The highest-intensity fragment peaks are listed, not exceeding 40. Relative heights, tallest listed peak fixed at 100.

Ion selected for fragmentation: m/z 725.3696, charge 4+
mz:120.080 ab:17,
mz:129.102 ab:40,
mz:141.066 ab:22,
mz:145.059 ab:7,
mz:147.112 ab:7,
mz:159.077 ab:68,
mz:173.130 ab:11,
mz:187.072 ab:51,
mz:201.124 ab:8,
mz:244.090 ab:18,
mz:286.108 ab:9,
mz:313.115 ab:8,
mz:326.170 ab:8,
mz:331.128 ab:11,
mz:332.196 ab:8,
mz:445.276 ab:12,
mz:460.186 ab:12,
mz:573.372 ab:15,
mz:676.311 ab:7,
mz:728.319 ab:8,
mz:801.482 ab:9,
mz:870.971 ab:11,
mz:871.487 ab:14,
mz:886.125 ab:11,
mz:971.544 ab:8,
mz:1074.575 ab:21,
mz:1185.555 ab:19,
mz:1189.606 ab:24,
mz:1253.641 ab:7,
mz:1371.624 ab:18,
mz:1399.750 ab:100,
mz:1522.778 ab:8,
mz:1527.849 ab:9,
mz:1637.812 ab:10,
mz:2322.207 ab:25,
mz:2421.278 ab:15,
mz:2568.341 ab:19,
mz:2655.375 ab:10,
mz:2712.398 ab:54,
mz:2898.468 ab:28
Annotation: 147.112 [y1], 332.196 [y3], 445.276 [y4], 573.372 [y5], 801.482 [y7], 1074.575 [y10], 1189.606 [y11], 1399.750 [y13], 1527.849 [y14], 870.971 [y16(2+)], 2322.207 [y21], 2421.278 [y22], 2568.341 [y23], 2655.375 [y24], 2712.398 [y25], 187.072 [b2], 244.090 [b3], 331.128 [b4], 1371.624 [b13], 129.102 [y1-H2O], 201.124 [y2-NH3], 313.115 [b4-H2O], 460.186 [b5-H2O], 159.077 [a2], 2898.468 [prec], 326.170 [internal PID], 120.080 [imm. F]
Putative IDs:
* GEGSFVDEHTVNVKPIDGSEEVKLNAK (confident, 99%)
Calculated mass: 2897.4407 Da
Precursor error: +3.0 ppm
Explained intensity: 82%
Backbone bonds with an ion: 15 of 26
Order taken from the database: G1-E2, D7-V11, N12-V13, P15-I16, G18-E20, E21-V22, N25-A26

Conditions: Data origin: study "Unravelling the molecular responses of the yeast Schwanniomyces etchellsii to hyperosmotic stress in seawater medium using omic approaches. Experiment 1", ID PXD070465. Experimental condition: organism: Schwanniomyces etchellsii; strain: CECT 11406; material: yeast cells. The digestion used trypsin. The instrument used was TripleTOF 6600+.